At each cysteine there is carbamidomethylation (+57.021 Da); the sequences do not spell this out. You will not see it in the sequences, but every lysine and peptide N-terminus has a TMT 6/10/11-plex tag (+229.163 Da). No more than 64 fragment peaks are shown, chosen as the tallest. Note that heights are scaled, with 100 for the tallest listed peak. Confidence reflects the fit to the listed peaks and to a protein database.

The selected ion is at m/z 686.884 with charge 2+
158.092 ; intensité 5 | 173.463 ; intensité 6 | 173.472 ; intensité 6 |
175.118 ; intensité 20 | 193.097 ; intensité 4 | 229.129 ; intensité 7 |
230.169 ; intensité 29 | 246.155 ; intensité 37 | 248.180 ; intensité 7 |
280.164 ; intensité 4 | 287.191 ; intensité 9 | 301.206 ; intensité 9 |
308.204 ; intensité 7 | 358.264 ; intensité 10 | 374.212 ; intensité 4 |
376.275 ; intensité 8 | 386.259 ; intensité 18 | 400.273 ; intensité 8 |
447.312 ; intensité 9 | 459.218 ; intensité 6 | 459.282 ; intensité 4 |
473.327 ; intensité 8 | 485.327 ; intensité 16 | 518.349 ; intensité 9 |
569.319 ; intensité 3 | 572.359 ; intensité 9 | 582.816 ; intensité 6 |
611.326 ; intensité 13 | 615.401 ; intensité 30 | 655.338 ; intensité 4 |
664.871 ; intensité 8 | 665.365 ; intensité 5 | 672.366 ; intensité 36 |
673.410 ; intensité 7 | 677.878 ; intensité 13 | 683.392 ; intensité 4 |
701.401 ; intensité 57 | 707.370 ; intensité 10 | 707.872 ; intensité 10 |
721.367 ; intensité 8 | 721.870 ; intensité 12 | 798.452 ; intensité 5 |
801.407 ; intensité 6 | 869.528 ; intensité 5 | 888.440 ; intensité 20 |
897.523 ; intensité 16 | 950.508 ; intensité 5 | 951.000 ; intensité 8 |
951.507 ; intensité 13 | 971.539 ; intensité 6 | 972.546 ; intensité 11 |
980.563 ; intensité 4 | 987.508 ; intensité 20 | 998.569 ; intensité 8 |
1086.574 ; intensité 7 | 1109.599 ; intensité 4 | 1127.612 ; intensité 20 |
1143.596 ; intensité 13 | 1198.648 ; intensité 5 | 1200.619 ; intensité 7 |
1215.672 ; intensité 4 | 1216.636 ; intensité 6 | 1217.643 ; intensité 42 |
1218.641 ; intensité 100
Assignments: 175.118 = y1 +R; 246.155 = y2 +A; 672.366 = y6; 801.407 = y7 +E; 888.440 = y8 +S; 987.508 = y9 +V; 1086.574 = y10 +V; 287.191 = b1 +G; 386.259 = b2 +V; 485.327 = b3 +V; 572.359 = b4 +S; 701.401 = b5 +E; 798.452 = b6 +P; 897.523 = b7 +V; 998.569 = b8 +T; 1127.612 = b9 +E; 1198.648 = b10 +A; 158.092 = y1-NH3; 229.129 = y2-NH3; 459.218 = y4-NH3; 655.338 = y6-NH3; 683.392 = b5-H2O; 980.563 = b8-H2O; 1109.599 = b9-H2O; 358.264 = a2; 673.410 = a5; 869.528 = a7; 677.878 = prec-H2O++; 230.169 = whole tag
Top hit: GVVSEPVTEAR [confident, 99%]
Monoisotopic mass: 1371.7561 Da
Bond coverage: 10 of 10
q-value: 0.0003
Protein: Uncharacterized protein (CTHT_0018630, G0S2V6)
Protein's organism: Chaetomium thermophilum
Measured neutral mass: 1371.753 Da
Order taken from the database: none

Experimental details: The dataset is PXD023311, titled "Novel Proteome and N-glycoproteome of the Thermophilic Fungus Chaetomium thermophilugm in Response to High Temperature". Species of origin: Thermochaetoides thermophila. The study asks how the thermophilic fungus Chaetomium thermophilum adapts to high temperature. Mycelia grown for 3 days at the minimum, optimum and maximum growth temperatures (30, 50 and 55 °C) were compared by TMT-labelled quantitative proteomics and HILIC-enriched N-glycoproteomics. Conditions of this sample: strain: CGMCC 3.17990; material: mycelium; medium: CCM medium; time: 3 days growth; temperature: 30, 50 and 55 °C mixed in one TMT set; fraction: 7. Proteolysis: trypsin. Measured on Q Exactive Plus (HCD).